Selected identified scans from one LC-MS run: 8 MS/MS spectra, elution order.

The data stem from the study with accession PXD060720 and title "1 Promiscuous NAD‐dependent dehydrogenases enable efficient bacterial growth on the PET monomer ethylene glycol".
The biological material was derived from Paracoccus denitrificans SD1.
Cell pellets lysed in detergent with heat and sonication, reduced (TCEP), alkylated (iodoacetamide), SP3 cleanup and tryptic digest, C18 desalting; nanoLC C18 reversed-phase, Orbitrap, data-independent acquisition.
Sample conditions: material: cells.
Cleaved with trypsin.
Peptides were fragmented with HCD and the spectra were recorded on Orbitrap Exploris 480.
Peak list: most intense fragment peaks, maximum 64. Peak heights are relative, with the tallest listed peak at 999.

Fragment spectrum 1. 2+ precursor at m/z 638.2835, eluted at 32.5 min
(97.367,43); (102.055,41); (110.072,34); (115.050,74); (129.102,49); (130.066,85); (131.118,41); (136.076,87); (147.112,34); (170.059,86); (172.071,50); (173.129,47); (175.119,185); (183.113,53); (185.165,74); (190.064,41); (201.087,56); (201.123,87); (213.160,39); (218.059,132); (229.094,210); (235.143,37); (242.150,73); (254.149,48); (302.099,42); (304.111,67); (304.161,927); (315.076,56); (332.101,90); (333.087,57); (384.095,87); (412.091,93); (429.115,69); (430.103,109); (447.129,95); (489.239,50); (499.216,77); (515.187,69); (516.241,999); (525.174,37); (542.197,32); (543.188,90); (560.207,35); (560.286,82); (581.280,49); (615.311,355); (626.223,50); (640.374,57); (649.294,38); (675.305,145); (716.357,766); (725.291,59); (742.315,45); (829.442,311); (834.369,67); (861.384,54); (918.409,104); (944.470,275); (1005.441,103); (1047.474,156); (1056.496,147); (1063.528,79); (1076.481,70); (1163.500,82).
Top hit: GGNCDLTVPDER
Confidence in the match: 90%
Taxon: Paracoccus denitrificans
Fragment assignments:
m/z 102.055: imm. E
m/z 115.050: b2
m/z 172.071: internal GN
m/z 173.129: internal TV-CO
m/z 175.119: y1
m/z 183.113: internal TV-H2O
m/z 190.064: internal NC-CO
m/z 201.123: internal TV
m/z 218.059: internal NC
m/z 229.094: b3
m/z 304.161: y2
m/z 315.076: b4-NH3
m/z 332.101: b4
m/z 333.087: internal NCD
m/z 429.115: b5-H2O
m/z 430.103: b5-NH3
m/z 447.129: b5
m/z 499.216: y4-NH3
m/z 516.241: y4
m/z 542.197: b6-H2O
m/z 543.188: b6-NH3
m/z 560.207: b6
m/z 615.311: y5
m/z 716.357: y6
m/z 742.315: b8-H2O
m/z 829.442: y7
m/z 944.470: y8
m/z 1047.474: y9

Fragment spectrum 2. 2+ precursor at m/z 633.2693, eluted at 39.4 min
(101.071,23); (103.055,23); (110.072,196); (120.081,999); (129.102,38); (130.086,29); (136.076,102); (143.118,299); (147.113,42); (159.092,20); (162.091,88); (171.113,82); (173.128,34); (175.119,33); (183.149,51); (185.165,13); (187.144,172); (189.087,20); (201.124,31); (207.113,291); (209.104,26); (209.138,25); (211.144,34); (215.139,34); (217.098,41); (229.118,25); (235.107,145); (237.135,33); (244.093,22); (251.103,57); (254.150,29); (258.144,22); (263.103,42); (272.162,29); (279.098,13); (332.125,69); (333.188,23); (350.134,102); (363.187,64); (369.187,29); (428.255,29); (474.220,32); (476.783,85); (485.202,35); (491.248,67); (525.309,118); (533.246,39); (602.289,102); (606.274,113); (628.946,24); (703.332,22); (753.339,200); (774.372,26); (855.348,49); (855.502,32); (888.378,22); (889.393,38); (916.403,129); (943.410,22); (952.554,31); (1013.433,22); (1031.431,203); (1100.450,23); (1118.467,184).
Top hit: FSDYFDQSEK
Confidence in the match: 99%
Calculated mass: 1264.5248 Da
Matched intensity: 59%
Taxon: Paracoccus denitrificans
Residues whose order the peaks leave open: S8-E9
Fragment assignments:
m/z 101.071: imm. Q
m/z 120.081: imm. F
m/z 129.102: y1-H2O
m/z 130.086: y1-NH3
m/z 136.076: imm. Y
m/z 147.113: y1
m/z 207.113: a2
m/z 217.098: b2-H2O
m/z 235.107: b2
m/z 244.093: internal DQ
m/z 251.103: internal DY-CO
m/z 258.144: y2-H2O
m/z 279.098: internal DY
m/z 332.125: b3-H2O
m/z 350.134: b3
m/z 363.187: y3
m/z 474.220: y4-NH3
m/z 491.248: y4
m/z 606.274: y5
m/z 753.339: y6
m/z 916.403: y7
m/z 1031.431: y8
m/z 1100.450: y9-H2O
m/z 1118.467: y9
Apparently also in the isolation window: FDLDATPGDASR, 2+, precursor 632.79. Ions: y1 175.119, b2 263.103, y3 333.188, y6 602.289, y7 703.332, y8 774.372

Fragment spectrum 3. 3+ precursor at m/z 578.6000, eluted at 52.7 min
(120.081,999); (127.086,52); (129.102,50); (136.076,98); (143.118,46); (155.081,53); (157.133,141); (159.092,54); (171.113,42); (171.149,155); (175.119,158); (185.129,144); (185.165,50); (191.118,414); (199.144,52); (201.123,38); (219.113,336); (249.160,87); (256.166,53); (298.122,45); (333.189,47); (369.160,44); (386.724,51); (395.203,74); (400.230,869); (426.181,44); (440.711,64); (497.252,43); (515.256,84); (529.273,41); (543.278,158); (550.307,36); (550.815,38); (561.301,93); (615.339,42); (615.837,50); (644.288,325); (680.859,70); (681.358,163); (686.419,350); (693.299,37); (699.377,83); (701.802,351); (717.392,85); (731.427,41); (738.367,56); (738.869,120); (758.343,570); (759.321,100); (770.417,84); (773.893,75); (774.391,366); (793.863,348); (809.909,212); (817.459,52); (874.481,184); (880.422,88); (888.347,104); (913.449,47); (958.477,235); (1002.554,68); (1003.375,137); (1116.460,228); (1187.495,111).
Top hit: FALDEGWREDDPAGR
Confidence in the match: 99%
Calculated mass: 1732.7805 Da
Matched intensity: 51%
Taxon: Paracoccus denitrificans
Residues whose order the peaks leave open: E5-R8, E9-D10, P12-G14
Fragment assignments:
m/z 120.081: imm. F
m/z 157.133: internal AL-CO
m/z 159.092: imm. W
m/z 175.119: y1
m/z 185.129: internal AL
m/z 191.118: a2
m/z 219.113: b2
m/z 400.230: y4
m/z 515.256: y5
m/z 644.288: y11(2+)
m/z 701.802: y12(2+)
m/z 758.343: y13(2+)
m/z 759.321: y7
m/z 793.863: y14(2+)

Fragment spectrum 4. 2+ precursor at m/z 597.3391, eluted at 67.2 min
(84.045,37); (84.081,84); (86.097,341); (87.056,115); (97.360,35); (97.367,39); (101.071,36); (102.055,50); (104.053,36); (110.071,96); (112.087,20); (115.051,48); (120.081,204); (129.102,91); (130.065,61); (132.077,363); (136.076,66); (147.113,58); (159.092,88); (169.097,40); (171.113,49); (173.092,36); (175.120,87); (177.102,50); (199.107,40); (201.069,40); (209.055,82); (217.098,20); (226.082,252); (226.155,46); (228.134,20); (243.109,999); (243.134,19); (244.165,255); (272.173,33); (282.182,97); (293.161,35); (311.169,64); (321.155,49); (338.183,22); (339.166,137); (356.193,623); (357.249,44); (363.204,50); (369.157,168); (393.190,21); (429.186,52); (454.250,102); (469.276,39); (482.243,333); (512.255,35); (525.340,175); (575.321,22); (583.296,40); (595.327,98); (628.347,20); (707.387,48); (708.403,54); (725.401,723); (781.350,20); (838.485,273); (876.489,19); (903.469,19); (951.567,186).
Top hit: NQLLPCPALPK
Confidence in the match: 90%
Taxon: Paracoccus denitrificans
Fragment assignments:
m/z 84.045: imm. Q-NH3
m/z 84.081: imm. K-NH3
m/z 86.097: imm. L/I
m/z 87.056: a1
m/z 101.071: imm. Q
m/z 129.102: y1-H2O
m/z 147.113: y1
m/z 169.097: internal PA
m/z 201.069: internal PC
m/z 226.082: b2-NH3
m/z 226.155: y2-H2O
m/z 243.109: b2
m/z 244.165: y2
m/z 282.182: internal PAL
m/z 338.183: b3-H2O
m/z 339.166: b3-NH3
m/z 356.193: b3
m/z 357.249: y3
m/z 363.204: y7(2+)
m/z 369.157: internal PCPA
m/z 469.276: b4
m/z 482.243: internal PCPAL
m/z 525.340: y5
m/z 628.347: y6
m/z 725.401: y7
m/z 838.485: y8
m/z 951.567: y9

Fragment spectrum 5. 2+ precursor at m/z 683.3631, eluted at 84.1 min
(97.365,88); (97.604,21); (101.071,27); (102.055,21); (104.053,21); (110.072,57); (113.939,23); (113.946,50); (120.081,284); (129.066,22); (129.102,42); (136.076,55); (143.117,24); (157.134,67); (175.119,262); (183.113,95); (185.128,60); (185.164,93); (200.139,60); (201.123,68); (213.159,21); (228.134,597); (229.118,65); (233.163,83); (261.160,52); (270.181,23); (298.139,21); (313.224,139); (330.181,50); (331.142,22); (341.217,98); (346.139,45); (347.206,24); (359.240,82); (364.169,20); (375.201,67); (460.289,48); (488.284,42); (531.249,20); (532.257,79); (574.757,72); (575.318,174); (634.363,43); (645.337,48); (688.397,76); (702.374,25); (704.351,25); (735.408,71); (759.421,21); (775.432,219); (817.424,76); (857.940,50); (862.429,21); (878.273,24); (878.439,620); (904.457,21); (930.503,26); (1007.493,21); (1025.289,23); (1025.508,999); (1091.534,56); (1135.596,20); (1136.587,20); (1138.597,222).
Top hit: AGVIFCSISEAIR
Confidence in the match: 90%
Taxon: Paracoccus denitrificans
Fragment assignments:
m/z 101.071: a2
m/z 102.055: imm. E
m/z 120.081: imm. F
m/z 129.066: b2
m/z 157.134: internal AI-CO
m/z 175.119: y1
m/z 183.113: internal SI-H2O
m/z 185.128: internal AI
m/z 185.164: internal VI-CO
m/z 200.139: a3
m/z 201.123: internal SI
m/z 213.159: internal VI
m/z 228.134: b3
m/z 233.163: internal IF-CO
m/z 261.160: internal IF
m/z 270.181: internal GVI
m/z 313.224: a4
m/z 341.217: b4
m/z 359.240: y3
m/z 364.169: internal IFC
m/z 460.289: a5
m/z 488.284: b5
m/z 575.318: y5
m/z 688.397: y6
m/z 775.432: y7
m/z 878.439: b9
m/z 1007.493: b10
m/z 1025.508: y9
m/z 1138.597: y10

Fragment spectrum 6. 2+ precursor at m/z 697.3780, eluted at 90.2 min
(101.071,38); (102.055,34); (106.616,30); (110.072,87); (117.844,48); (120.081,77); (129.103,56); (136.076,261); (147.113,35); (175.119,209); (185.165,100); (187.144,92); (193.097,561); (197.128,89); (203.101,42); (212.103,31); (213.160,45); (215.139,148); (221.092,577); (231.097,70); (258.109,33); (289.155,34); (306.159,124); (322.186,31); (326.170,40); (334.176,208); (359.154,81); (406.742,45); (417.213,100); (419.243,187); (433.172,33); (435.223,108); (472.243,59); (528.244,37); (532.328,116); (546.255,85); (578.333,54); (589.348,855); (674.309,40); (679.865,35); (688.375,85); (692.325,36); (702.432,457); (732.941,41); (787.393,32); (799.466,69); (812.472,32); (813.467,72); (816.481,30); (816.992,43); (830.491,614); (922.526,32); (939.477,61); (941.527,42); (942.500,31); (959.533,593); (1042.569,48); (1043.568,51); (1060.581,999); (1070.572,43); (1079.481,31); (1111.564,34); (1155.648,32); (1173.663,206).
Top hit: GYLTEQIGLLMR
Confidence in the match: 99%
Calculated mass: 1392.7435 Da
Matched intensity: 86%
Taxon: Paracoccus denitrificans
Residues whose order the peaks leave open: G1-Y2
Fragment assignments:
m/z 101.071: imm. Q
m/z 102.055: imm. E
m/z 136.076: imm. Y
m/z 175.119: y1
m/z 187.144: internal LT-CO
m/z 193.097: a2
m/z 197.128: internal LT-H2O
m/z 203.101: internal TE-CO
m/z 215.139: internal LT
m/z 221.092: b2
m/z 231.097: internal TE
m/z 258.109: internal EQ
m/z 306.159: y2
m/z 334.176: b3
m/z 359.154: internal TEQ
m/z 417.213: b4-H2O
m/z 419.243: y3
m/z 435.223: b4
m/z 472.243: internal LTEQ
m/z 532.328: y4
m/z 546.255: b5-H2O
m/z 578.333: y10-H2O(2+)
m/z 589.348: y5
m/z 674.309: b6-H2O
m/z 688.375: prec-H2O(2+)
m/z 692.325: b6
m/z 702.432: y6
m/z 787.393: b7-H2O
m/z 813.467: y7-NH3
m/z 830.491: y7
m/z 941.527: y8-H2O
m/z 942.500: y8-NH3
m/z 959.533: y8
m/z 1042.569: y9-H2O
m/z 1043.568: y9-H2O iso1
m/z 1060.581: y9
m/z 1155.648: y10-H2O
m/z 1173.663: y10

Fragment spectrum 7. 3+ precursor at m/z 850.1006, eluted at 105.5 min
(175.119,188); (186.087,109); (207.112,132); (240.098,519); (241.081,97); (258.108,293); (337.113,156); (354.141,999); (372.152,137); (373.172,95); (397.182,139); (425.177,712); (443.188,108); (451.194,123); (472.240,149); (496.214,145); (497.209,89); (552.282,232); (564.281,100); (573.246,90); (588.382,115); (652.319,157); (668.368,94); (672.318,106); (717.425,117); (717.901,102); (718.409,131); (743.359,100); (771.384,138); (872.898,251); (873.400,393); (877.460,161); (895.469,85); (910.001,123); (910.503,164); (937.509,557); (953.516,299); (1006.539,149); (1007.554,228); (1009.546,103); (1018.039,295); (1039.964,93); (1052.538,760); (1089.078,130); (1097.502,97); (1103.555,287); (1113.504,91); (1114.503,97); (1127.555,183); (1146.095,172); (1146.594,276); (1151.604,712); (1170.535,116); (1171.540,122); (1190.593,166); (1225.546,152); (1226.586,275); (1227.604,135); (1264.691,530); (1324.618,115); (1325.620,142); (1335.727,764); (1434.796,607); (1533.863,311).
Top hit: EQNAAESGDIVVALVDGYEATLKR
Confidence in the match: 99%
Calculated mass: 2547.2817 Da
Matched intensity: 65%
Taxon: Paracoccus denitrificans
Residues whose order the peaks leave open: E1-Q2, G8-I10, G17-Y18, A20-K23
Fragment assignments:
m/z 175.119: y1
m/z 186.087: internal NA
m/z 240.098: b2-H2O
m/z 241.081: b2-NH3
m/z 258.108: b2
m/z 354.141: b3-H2O
m/z 372.152: b3
m/z 373.172: internal SGDI
m/z 425.177: b4-H2O
m/z 443.188: b4
m/z 496.214: b5-H2O
m/z 588.382: y5
m/z 668.368: y12(2+)
m/z 717.425: y6
m/z 717.901: y13(2+)
m/z 910.001: y17(2+)
m/z 910.503: y17(2+) iso1
m/z 937.509: y8
m/z 953.516: y18(2+)
m/z 1018.039: y19(2+)
m/z 1052.538: y9
m/z 1089.078: y21(2+)
m/z 1114.503: b11
m/z 1146.095: y22(2+)
m/z 1146.594: y22(2+) iso1
m/z 1151.604: y10
m/z 1264.691: y11
m/z 1335.727: y12
m/z 1434.796: y13
m/z 1533.863: y14

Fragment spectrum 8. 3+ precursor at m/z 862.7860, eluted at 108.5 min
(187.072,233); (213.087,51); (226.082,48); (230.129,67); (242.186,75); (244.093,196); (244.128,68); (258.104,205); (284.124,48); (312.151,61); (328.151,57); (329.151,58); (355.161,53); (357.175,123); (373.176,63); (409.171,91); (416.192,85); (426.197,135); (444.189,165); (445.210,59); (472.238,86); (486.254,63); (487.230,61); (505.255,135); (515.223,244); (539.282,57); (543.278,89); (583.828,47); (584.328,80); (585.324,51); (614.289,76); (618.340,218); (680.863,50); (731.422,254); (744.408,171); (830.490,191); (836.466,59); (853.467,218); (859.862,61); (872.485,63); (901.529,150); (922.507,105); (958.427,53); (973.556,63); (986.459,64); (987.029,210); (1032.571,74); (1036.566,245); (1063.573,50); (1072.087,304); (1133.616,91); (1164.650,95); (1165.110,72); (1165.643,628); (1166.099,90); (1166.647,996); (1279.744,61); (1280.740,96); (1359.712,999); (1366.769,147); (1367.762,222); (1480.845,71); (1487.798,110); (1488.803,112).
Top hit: DAAWAVETAALKPETMAVLIQMAR
Confidence in the match: 99%
Calculated mass: 2585.3346 Da
Matched intensity: 52%
Taxon: Paracoccus denitrificans
Residues whose order the peaks leave open: D1-A2, T8-A9, P13-E14, Q21-R24
Fragment assignments:
m/z 187.072: b2
m/z 242.186: internal LK
m/z 244.128: internal TAA
m/z 258.104: b3
m/z 328.151: internal PET
m/z 416.192: a4
m/z 444.189: b4
m/z 487.230: a5
m/z 505.255: y4
m/z 515.223: b5
m/z 614.289: b6
m/z 618.340: y5
m/z 731.422: y6
m/z 744.408: y13(2+)
m/z 830.490: y7
m/z 836.466: y15(2+)
m/z 901.529: y8
m/z 922.507: y17(2+)
m/z 986.459: b10
m/z 987.029: y18(2+)
m/z 1032.571: y9
m/z 1036.566: y19(2+)
m/z 1063.573: y20-NH3(2+)
m/z 1072.087: y20(2+)
m/z 1133.616: y10
m/z 1165.110: y21(2+)
m/z 1359.712: y12
m/z 1487.798: y13
m/z 1488.803: y13 iso1